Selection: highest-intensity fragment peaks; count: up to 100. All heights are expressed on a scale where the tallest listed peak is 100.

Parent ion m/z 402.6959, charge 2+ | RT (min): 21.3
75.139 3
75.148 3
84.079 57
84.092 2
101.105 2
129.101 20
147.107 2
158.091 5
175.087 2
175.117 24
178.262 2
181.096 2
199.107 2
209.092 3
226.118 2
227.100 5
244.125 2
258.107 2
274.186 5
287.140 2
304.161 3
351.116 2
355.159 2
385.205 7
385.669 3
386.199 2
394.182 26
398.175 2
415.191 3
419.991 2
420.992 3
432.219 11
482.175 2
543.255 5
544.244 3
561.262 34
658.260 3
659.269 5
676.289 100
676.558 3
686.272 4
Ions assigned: 175.117 is y1+ +R | 432.219 is y4+ +AAD | 561.262 is y5+ +E | 676.289 is y6+ +D | 158.091 is y1-NH3+ | 415.191 is y4-NH3+ | 543.255 is y5-H2O+ | 226.118 is b2-H2O+ | 227.100 is b2-NH3+ | 355.159 is b3-H2O+ | 101.105 is a1+ | 394.182 is p-NH3++ | 258.107 is int(AAD) | 84.079 is Imm-K-NH3
Leading candidate: KDEAADR, toss-up; alternatively KDAEADR, long shot

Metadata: Recorded for this sample: organism: Saccharomyces cerevisiae. The sample was digested using trypsin. For these spectra the fragmentation method was HCD.